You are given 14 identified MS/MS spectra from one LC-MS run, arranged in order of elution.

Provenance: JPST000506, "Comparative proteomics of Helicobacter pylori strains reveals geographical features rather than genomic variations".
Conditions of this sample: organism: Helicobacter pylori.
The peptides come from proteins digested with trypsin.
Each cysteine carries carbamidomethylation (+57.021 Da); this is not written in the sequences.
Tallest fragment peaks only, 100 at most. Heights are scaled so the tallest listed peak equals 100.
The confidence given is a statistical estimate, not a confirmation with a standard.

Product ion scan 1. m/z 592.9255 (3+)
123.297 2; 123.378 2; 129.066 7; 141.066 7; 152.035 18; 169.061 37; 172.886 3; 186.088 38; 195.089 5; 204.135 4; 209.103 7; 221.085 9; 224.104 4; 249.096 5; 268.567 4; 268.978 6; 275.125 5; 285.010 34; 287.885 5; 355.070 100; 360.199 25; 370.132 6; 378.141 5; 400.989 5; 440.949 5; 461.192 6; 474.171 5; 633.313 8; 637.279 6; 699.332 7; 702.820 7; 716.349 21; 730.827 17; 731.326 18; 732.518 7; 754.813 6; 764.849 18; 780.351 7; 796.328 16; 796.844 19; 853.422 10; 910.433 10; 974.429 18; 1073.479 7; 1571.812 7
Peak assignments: y4 360.199 | y6 633.313 | y7 780.351 | y9 974.429 | y10 1073.479 | y14(2+) 730.827 | y15(2+) 796.328 | b2 186.088 | y7-64 716.349 | y9-64 910.433 | b2-17 169.061 | y14(2+) M+1 731.326
Rank 1: GQMGNSEVGHM[Oxidation]CIGAGR (good, 90%)
Precursor mass error: +2.5 ppm
Share of listed intensity explained: 39%
Bond coverage: 7 of 16
Measured neutral mass: 1775.755 Da
Residues the ladder does not order: G1-Q2, G4-E7, G9-H10, C12-I13, G14-R17

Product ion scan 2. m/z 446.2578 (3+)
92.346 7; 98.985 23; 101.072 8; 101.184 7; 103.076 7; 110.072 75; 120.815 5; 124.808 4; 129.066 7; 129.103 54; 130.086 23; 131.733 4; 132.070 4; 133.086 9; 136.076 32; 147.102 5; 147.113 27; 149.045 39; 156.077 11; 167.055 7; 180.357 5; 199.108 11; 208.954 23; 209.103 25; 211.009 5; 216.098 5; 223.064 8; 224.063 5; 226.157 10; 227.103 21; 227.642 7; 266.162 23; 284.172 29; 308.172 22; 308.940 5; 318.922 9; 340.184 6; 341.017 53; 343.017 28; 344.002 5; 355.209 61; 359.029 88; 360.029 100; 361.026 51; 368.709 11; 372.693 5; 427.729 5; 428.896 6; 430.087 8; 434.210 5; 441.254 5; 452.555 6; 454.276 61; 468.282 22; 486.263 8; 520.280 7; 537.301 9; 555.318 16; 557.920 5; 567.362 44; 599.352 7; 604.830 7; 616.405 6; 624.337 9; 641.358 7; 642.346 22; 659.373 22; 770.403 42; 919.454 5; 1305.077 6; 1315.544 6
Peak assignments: y1 147.113 | y2 284.172 | y3 355.209 | y4 454.276 | y4(2+) 227.642 | y5 567.362 | y11(2+) 604.830 | b2 226.157 | b4 468.282 | b5 555.318 | b6 642.346 | b7 770.403 | y1-18 129.103 | y1-17 130.086 | y2-18 266.162 | b5-18 537.301 | b6-18 624.337 | int. VAH 308.172 | int. PEL 340.184 | immonium Q 101.072 | immonium H 110.072
Rank 1: KPELSSQLVAHK (firm, 99%)
Precursor mass error: +0.4 ppm
Share of listed intensity explained: 44%
Bond coverage: 10 of 11
Measured neutral mass: 1335.752 Da
Residues the ladder does not order: E3-L4

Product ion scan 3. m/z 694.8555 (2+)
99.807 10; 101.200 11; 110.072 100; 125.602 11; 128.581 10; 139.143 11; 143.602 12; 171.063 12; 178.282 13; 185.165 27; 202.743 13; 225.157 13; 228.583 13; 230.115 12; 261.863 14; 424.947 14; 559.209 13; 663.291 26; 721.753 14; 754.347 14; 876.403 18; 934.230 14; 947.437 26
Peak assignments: y6 663.291 | y8 876.403 | y9 947.437 | a2 185.165
Rank 1: VLTQANVENDASK (good, 90%)
Precursor mass error: +1.5 ppm
Share of listed intensity explained: 23%
Bond coverage: 3 of 12
Measured neutral mass: 1387.696 Da
Residues the ladder does not order: V1-Q4, N6-V7, E8-K13

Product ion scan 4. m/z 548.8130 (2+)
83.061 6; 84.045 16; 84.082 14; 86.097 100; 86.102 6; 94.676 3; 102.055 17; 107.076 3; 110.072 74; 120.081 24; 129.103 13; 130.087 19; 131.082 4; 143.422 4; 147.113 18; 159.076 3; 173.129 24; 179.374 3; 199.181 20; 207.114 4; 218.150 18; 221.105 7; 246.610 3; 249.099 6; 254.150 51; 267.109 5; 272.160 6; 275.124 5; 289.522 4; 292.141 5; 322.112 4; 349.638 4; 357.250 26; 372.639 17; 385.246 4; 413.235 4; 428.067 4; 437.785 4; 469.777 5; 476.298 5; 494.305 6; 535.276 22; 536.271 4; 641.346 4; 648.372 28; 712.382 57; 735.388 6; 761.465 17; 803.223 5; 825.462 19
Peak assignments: y1 147.113 | y3 357.250 | y4 494.305 | y5 641.346 | y6 712.382 | y7 825.462 | y7(2+) 413.235 | y8(2+) 469.777 | b2 159.076 | b3 272.160 | b4 385.246 | y1-18 129.103 | y1-17 130.087 | y4-18 476.298 | y7-64 761.465 | b3-18 254.150 | a2 131.082 | immonium K-17 84.082 | immonium L/I 86.097 | immonium H 110.072
Rank 1: ASLIAM[Oxidation]HPIK (firm, 99%)
Precursor mass error: +0.4 ppm
Share of listed intensity explained: 61%
Bond coverage: 7 of 9
Measured neutral mass: 1095.611 Da
Residues the ladder does not order: A1-S2, P8-I9

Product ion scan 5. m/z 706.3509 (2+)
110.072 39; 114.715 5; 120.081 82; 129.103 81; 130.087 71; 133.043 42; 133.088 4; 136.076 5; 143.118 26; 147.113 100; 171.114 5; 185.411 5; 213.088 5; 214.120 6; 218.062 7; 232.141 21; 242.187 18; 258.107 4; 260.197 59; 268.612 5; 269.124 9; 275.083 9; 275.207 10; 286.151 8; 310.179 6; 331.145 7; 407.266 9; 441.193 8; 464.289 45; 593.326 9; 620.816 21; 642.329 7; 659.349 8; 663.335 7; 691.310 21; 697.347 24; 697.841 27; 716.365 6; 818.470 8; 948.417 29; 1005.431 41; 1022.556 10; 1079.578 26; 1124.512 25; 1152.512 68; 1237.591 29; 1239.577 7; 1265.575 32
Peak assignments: y1 147.113 | y2 260.197 | y3 407.266 | y4 464.289 | y5 593.326 | b2 286.151 | b5 691.310 | b7 948.417 | b8 1005.431 | b9 1152.512 | b10 1265.575 | y1-18 129.103 | y1-17 130.087 | y2-18 242.187 | b2-17 269.124 | a9 1124.512 | a10 1237.591 | precursor-18(2+) 697.347 | precursor-17(2+) 697.841 | int. QE 258.107 | immonium F 120.081 | immonium Y 136.076
Rank 1: ERQNYQEGFLK (firm, 99%)
Precursor mass error: -1.4 ppm
Share of listed intensity explained: 72%
Bond coverage: 7 of 10
Measured neutral mass: 1410.687 Da
Residues the ladder does not order: E1-R2, Q3-Y5

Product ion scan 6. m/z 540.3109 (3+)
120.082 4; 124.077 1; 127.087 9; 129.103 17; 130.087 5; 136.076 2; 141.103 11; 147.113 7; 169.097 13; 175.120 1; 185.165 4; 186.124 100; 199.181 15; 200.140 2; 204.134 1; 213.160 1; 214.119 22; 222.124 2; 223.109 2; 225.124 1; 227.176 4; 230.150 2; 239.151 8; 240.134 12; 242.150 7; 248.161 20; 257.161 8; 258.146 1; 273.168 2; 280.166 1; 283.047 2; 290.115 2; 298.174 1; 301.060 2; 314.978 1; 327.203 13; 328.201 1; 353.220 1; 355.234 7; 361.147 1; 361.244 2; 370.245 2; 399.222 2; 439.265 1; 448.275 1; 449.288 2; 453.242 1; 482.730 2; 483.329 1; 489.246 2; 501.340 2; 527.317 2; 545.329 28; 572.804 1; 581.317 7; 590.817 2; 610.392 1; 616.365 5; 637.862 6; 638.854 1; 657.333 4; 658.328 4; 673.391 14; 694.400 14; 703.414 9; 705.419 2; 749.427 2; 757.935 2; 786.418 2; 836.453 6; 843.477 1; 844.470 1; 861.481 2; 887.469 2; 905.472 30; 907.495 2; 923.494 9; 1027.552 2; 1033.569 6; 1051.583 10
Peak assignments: y1 147.113 | y2 248.161 | y3 361.244 | y4 448.275 | y5 545.329 | y5(2+) 273.168 | y6 616.365 | y7 673.391 | y8 836.453 | y9 923.494 | y10 1051.583 | y13(2+) 703.414 | b2 214.119 | b3 327.203 | y1-18 129.103 | y1-17 130.087 | y2-18 230.150 | y5-18 527.317 | y9-18 905.472 | y9-18(2+) 453.242 | y10-18 1033.569 | y11-18(2+) 581.317 | y12-18(2+) 637.862 | y13-18(2+) 694.400 | a2 186.124 | int. AP-28 141.103 | int. AP 169.097 | int. VL-28 185.165 | int. LI-28 199.181 | int. VL 213.160 | int. LI 227.176 | int. IQ 242.150 | int. QK 257.161 | int. LIQ 355.234 | int. IQK 370.245 | int. PSIT 399.222 | int. LIQK 483.329 | immonium Y 136.076
Rank 1: NVLIQKSYGAPSITK (firm, 99%)
Precursor mass error: +1.1 ppm
Share of listed intensity explained: 81%
Bond coverage: 12 of 14
Measured neutral mass: 1617.911 Da
Residues the ladder does not order: N1-V2, I4-Q5

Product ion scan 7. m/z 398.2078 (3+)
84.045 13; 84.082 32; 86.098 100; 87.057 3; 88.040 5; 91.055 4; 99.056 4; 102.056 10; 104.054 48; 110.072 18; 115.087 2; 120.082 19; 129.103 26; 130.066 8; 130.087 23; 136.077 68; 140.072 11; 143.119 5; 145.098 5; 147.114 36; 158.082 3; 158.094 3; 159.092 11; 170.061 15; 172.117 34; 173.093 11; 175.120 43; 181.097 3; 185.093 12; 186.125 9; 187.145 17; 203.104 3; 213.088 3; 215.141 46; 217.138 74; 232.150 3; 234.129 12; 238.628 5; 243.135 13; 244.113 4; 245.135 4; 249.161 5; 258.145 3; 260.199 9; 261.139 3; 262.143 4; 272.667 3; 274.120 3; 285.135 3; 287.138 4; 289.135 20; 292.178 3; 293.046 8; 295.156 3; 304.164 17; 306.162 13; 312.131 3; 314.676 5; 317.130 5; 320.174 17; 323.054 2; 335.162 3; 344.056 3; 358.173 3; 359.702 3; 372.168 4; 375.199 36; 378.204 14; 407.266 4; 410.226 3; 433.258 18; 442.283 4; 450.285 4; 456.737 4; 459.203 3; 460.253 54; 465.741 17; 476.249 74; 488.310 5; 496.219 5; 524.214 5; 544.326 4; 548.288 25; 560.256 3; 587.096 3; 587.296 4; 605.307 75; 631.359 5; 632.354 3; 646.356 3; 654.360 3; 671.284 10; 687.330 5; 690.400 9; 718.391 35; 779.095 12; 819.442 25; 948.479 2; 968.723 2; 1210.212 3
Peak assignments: y1 147.114 | y2 260.199 | y3 407.266 | y4 544.326 | y4(2+) 272.667 | y5 631.359 | y6 718.391 | y6(2+) 359.702 | y7 819.442 | y7(2+) 410.226 | y8 948.479 | b2 245.135 | y1-18 129.103 | y1-17 130.087 | y8-18(2+) 465.741 | a2 217.138 | int. SSH 312.131 | int. SHF 372.168 | int. SSHF 459.203 | immonium E-18 84.045 | immonium K-17 84.082 | immonium L/I 86.098 | immonium E 102.056 | immonium M 104.054 | immonium H 110.072 | immonium F 120.082
Rank 1: MLETSSHFLK (firm, 99%)
Precursor mass error: +4.8 ppm
Share of listed intensity explained: 38%
Bond coverage: 8 of 9
Measured neutral mass: 1191.602 Da
Residues the ladder does not order: M1-L2
Probably co-isolated: RYLDGLTAER, charge 3, m/z 398.55; its peaks: y1 175.120 | y2 304.164 | b2 320.174 | y3 375.199 | b3 433.258 | y4 476.249 | b4 548.288 | b5 605.307 | y6 646.356

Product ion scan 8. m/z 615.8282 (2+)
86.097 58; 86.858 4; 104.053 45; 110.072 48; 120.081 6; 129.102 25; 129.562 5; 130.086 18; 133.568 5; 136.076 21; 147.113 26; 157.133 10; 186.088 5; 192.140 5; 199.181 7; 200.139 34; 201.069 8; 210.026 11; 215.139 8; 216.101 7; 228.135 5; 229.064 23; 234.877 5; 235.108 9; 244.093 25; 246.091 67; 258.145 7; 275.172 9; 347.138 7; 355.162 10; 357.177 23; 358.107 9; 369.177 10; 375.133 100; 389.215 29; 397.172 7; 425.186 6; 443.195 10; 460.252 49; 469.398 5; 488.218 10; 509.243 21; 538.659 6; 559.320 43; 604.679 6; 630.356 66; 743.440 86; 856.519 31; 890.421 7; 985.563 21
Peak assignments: y1 147.113 | y2 275.172 | y3 389.215 | y4 460.252 | y5 559.320 | y6 630.356 | y7 743.440 | y8 856.519 | y9 985.563 | b2 246.091 | b3 375.133 | b4 488.218 | y1-18 129.102 | y1-17 130.086 | y2-17 258.145 | b2-17 229.064 | b3-17 358.107 | a3 347.138 | int. AN 186.088 | int. NE 244.093 | int. NEI 357.177 | immonium L/I 86.097 | immonium M 104.053
Rank 1: MNEIIAVANQK (firm, 99%)
Precursor mass error: -1.6 ppm
Share of listed intensity explained: 73%
Bond coverage: 9 of 10
Measured neutral mass: 1229.642 Da
Residues the ladder does not order: M1-N2

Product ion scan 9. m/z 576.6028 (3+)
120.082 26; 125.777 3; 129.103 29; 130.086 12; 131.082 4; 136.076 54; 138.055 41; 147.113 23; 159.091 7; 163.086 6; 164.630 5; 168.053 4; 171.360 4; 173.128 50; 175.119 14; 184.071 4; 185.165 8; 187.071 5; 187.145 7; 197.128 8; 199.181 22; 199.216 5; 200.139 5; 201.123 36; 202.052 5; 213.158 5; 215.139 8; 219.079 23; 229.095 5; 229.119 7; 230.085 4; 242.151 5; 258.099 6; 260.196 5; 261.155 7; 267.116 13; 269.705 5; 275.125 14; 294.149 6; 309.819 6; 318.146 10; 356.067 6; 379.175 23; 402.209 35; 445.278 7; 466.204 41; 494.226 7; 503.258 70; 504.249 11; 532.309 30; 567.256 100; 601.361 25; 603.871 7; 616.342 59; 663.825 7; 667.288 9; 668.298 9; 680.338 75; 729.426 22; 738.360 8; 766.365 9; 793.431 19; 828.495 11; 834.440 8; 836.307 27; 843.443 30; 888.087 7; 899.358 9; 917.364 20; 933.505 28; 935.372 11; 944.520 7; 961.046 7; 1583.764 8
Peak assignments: y1 175.119 | y3 379.175 | y4 466.204 | y5 567.256 | y6 680.338 | y7 793.431 | b2 201.123 | b8 836.307 | b9 935.372 | y4-64 402.209 | y5-64 503.258 | y5-18(2+) 275.125 | y6-64 616.342 | y7-64 729.426 | y8-64 828.495 | b9-18 917.364 | a2 173.128
Rank 1: SIDCSSGEVIITSGM[Oxidation]R (firm, 99%)
Precursor mass error: -0.0 ppm
Share of listed intensity explained: 49%
Bond coverage: 8 of 15
Measured neutral mass: 1726.787 Da
Residues the ladder does not order: S1-I2, D3-E8, G14-M15

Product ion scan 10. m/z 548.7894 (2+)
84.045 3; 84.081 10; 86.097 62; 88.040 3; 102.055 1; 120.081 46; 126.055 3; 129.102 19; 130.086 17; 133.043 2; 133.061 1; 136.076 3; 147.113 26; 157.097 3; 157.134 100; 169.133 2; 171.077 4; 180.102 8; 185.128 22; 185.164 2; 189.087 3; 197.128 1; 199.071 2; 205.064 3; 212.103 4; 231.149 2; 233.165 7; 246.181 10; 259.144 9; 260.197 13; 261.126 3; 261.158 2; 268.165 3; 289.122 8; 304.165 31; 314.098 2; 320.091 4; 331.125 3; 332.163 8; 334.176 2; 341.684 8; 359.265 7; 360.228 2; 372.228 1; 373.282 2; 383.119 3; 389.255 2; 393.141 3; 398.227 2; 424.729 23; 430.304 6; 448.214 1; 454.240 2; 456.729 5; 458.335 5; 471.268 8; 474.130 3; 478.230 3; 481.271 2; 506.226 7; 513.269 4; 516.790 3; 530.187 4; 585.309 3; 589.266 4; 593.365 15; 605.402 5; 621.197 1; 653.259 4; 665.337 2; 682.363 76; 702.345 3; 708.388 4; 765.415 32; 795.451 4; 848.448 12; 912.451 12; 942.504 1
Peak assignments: y1 147.113 | y2 260.197 | y3 373.282 | y4 430.304 | y5 593.365 | y6 708.388 | y7 765.415 | y8 912.451 | y8(2+) 456.729 | y9(2+) 513.269 | b2 185.128 | b3 332.163 | y1-18 129.102 | y1-17 130.086 | y8-64 848.448 | y8-64(2+) 424.729 | y8-17(2+) 448.214 | y9-64(2+) 481.271 | b3-64 268.165 | a2 157.134 | a3 304.165 | precursor-64(2+) 516.790 | int. M[Oxidation]G 205.064 | int. IM[Oxidation] 261.126 | int. M[Oxidation]GD 320.091 | int. YGL 334.176 | int. GDYG 393.141 | immonium K-17 84.081 | immonium L/I 86.097 | immonium D 88.040 | immonium Y 136.076
Rank 1: AIM[Oxidation]GDYGLIK (firm, 99%)
Precursor mass error: +0.7 ppm
Share of listed intensity explained: 61%
Bond coverage: 9 of 9
Measured neutral mass: 1095.564 Da
Residues the ladder does not order: none

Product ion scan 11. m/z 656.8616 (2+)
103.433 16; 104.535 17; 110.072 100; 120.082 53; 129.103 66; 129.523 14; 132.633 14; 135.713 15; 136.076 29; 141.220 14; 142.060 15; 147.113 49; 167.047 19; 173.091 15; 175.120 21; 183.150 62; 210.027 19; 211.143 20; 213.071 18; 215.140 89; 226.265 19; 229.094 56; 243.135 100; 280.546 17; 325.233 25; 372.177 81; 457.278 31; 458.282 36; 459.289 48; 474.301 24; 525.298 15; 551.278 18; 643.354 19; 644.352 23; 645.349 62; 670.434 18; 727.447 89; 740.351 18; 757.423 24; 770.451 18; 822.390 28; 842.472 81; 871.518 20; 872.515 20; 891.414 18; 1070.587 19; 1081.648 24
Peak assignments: y1 175.120 | y4 474.301 | y6 670.434 | y7 727.447 | y8 842.472 | y10 1070.587 | b2 243.135 | b3 372.177 | b7 740.351 | y4-17 457.278 | a2 215.140
Rank 1: IEEVDGPVSIVR (firm, 99%)
Precursor mass error: +4.0 ppm
Share of listed intensity explained: 35%
Bond coverage: 8 of 11
Measured neutral mass: 1311.709 Da
Residues the ladder does not order: I1-E2, S9-V11

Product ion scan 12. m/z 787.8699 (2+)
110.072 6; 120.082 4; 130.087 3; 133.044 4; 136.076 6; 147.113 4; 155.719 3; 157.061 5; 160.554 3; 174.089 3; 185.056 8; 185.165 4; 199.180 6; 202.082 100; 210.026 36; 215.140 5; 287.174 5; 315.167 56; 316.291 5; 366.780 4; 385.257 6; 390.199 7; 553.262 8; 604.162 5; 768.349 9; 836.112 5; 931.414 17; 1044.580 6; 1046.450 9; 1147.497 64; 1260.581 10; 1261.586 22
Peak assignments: y1 147.113 | y3 390.199 | y4 553.262 | y6 768.349 | y7 931.414 | y8 1046.450 | y9 1147.497 | y10 1260.581 | b2 202.082 | b3 315.167 | y1-17 130.087 | b2-17 185.056 | a2 174.089 | a3 287.174 | int. IT 215.140 | immonium Y 136.076
Rank 1: SNIITDYSQYNEK (firm, 99%)
Precursor mass error: -0.5 ppm
Share of listed intensity explained: 72%
Bond coverage: 9 of 12
Measured neutral mass: 1573.725 Da
Residues the ladder does not order: S1-N2, S8-Q9, N11-E12

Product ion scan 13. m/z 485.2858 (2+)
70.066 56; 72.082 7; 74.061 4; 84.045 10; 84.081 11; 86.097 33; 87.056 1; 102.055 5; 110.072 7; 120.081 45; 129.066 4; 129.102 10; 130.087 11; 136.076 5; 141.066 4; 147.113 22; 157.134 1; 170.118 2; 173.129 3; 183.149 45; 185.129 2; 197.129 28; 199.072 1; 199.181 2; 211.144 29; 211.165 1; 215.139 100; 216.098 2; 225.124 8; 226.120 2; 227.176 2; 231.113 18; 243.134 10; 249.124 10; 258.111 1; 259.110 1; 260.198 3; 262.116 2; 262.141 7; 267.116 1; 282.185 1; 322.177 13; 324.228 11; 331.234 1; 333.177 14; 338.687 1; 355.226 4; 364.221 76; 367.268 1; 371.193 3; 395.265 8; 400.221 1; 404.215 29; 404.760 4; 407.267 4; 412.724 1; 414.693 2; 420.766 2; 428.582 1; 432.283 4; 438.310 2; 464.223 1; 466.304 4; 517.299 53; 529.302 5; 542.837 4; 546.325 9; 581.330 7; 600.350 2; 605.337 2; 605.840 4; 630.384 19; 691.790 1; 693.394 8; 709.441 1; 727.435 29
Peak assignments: y1 147.113 | y2 262.141 | y3 333.177 | y4 404.215 | y5 517.299 | y6 630.384 | y7 727.435 | y7(2+) 364.221 | y8(2+) 420.766 | b2 243.134 | y1-18 129.102 | y1-17 130.087 | b2-18 225.124 | b3-18 322.177 | a1 102.055 | a2 215.139 | int. LA-28 157.134 | int. LP-28 183.149 | int. LA 185.129 | int. LL-28 199.181 | int. LP 211.144 | int. LL 227.176 | int. AAD 258.111 | int. LPL 324.228 | int. LAAD 371.193 | int. PLLA 395.265 | int. PLLAA 466.304 | int. PLLAAD 581.330 | immonium P 70.066 | immonium E-18 84.045 | immonium K-17 84.081 | immonium L/I 86.097
Rank 1: ELPLLAADK (firm, 99%)
Precursor mass error: +2.9 ppm
Share of listed intensity explained: 74%
Bond coverage: 8 of 8
Measured neutral mass: 968.557 Da
Residues the ladder does not order: none

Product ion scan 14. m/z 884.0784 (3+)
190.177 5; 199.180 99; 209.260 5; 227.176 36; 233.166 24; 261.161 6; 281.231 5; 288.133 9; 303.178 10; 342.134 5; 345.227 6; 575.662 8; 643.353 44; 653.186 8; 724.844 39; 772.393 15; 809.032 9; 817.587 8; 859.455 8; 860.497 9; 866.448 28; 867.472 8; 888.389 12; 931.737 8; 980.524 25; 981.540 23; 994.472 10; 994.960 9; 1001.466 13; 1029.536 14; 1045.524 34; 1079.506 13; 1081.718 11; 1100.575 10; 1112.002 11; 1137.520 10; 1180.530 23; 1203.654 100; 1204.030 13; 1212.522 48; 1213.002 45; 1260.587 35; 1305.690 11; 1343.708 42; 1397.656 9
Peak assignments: y5 643.353 | y6 772.393 | y9 1029.536 | y10 1100.575 | y11 1260.587 | y12 1397.656 | y17(2+) 994.472 | y21(2+) 1212.522 | b2 227.176 | y7-18 867.472 | y21-64(2+) 1180.530 | y21-17(2+) 1204.030 | a2 199.180
Rank 1: LLSDSM[Oxidation]ESFNIHCASGIEPNREK (good, 90%)
Precursor mass error: -1.1 ppm
Share of listed intensity explained: 39%
Bond coverage: 8 of 22
Measured neutral mass: 2649.213 Da
Residues the ladder does not order: S3-M6, E7-I11, S15-I17, P19-K23